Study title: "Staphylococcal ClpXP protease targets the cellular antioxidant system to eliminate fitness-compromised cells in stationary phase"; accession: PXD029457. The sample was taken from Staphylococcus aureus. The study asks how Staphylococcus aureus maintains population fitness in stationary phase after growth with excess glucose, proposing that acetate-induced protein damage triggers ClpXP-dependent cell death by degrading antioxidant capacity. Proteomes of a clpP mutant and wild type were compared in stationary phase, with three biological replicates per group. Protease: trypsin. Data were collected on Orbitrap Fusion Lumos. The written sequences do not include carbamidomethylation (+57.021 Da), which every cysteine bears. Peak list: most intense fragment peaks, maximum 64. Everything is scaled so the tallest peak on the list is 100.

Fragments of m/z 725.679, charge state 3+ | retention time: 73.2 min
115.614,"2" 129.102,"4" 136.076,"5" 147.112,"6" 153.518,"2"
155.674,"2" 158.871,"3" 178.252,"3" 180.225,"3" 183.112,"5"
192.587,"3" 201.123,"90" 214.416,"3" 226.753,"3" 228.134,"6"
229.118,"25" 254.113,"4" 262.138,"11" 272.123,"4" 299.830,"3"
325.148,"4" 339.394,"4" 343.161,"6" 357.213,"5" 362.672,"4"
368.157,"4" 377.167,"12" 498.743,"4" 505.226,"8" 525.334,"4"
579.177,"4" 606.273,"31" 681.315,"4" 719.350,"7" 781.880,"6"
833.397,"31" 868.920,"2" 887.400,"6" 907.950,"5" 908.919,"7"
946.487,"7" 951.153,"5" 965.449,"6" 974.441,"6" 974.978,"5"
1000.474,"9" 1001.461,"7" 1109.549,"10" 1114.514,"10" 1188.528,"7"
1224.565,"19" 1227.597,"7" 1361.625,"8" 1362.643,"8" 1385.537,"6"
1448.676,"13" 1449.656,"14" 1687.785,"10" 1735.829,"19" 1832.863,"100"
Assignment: DLNPSSISHDYINITQDDK - 0.99
Modified residues: none | Calculated mass: 2174.0128 Da | Matched intensity: 71% | Bond coverage: 15 of 18 | Precursor neutral mass: 2174.015 Da
Assignments:
147.112 → y(1) +K
262.138 → y(2) +D
377.167 → y(3) +D
505.226 → y(4) +Q
606.273 → y(5) +T
719.350 → y(6) +I
833.397 → y(7) +N
946.487 → y(8) +I
1109.549 → y(9) +Y
1224.565 → y(10) +D
1361.625 → y(11) +H
681.315 → y(11) 2+
1448.676 → y(12) +S
1735.829 → y(15) +SSI
1832.863 → y(16) +P
229.118 → b(2) +DL
343.161 → b(3) +N
129.102 → y(1)-H2O
965.449 → y(17)-NH3 2+
325.148 → b(3)-H2O
201.123 → a(2)
228.134 → LN internal
254.113 → PSS-H2O internal
272.123 → PSS internal
136.076 → Imm-Y